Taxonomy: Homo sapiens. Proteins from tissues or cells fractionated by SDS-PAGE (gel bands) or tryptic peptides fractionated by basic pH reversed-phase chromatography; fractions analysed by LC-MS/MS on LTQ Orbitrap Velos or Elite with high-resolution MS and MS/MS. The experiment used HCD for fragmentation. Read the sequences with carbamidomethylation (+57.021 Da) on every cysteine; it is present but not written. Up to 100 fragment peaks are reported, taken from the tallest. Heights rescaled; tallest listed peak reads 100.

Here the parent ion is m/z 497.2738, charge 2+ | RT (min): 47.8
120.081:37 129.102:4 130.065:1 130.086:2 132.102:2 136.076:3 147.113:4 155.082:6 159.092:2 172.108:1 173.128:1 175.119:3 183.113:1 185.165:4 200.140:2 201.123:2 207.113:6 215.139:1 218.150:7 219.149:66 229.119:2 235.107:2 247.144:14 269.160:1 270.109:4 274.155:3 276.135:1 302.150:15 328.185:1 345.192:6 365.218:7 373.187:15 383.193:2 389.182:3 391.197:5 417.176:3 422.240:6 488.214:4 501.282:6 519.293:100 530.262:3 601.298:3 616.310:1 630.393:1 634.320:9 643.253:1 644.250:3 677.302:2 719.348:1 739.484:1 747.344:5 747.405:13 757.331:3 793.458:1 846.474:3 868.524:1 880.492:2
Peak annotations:
  147.113 y1 +K
  218.150 y2 +A
  365.218 y3 +F
  422.240 y4 +G
  519.293 y5 +P
  634.320 y6 +D
  747.405 y7 +I
  846.474 y8 +V
  247.144 b2 +FV
  129.102 y1-H2O
  130.086 y1-NH3
  200.140 y2-H2O
  201.123 y2-NH3
  616.310 y6-H2O
  219.149 a2
  155.082 int. PG
  229.119 int. ID
  270.109 int. DPG
  276.135 int. GFA
  302.150 int. PGF
  328.185 int. VID
  373.187 int. PGFA
  383.193 int. IDPG
  417.176 int. DPGF
  120.081 Imm-F
Match: FVIDPGFAK, almost certain, 99%
Modifications: none
Elemental formula: C49H72N10O12
Calculated monoisotopic mass: 992.5331 Da
Error: -0.1 ppm
Matched intensity: 80%
Bonds covered: 8 of 8
Organism: Homo sapiens
Order not shown by the fragments: none